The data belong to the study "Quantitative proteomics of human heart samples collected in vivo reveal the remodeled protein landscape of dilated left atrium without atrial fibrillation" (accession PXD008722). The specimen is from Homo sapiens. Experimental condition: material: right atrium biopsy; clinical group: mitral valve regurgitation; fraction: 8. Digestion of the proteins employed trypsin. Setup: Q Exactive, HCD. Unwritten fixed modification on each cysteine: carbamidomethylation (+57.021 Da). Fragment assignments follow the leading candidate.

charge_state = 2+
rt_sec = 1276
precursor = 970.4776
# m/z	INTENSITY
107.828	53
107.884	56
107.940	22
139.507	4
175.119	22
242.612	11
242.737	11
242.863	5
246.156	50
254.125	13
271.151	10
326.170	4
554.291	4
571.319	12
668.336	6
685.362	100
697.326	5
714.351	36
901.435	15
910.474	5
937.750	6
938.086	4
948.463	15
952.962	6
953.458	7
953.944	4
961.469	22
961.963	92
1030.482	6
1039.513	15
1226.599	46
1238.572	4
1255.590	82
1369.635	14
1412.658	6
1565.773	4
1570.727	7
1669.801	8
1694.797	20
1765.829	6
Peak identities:
175.119,y1 +R
246.156,y2 +A
571.319,y5 +PVE
685.362,y6 +N
901.435,y8 +TD
1030.482,y9 +E
1226.599,y11 +PV
1412.658,y13 +GE
1570.727,y15 +GT
1669.801,y16 +V
271.151,b2 +NR
714.351,b7
910.474,b9 +PV
1039.513,b10 +E
1255.590,b12 +TD
1369.635,b13 +N
1694.797,b16 +PVE
1765.829,b17 +A
554.291,y5-NH3
668.336,y6-NH3
254.125,b2-NH3
697.326,b7-NH3
1238.572,b12-NH3
961.469,precursor-H2O++
961.963,precursor-NH3++
326.170,int. EPV
What it could be: {"NRVGTGEPVETDNPVEAR": "very high, 99%"}
Elemental formula: C79H130N26O31 | Precursor error: +0.6 ppm | Intensity explained: 75% | Organism: Homo sapiens | Observed mass: 1938.941 Da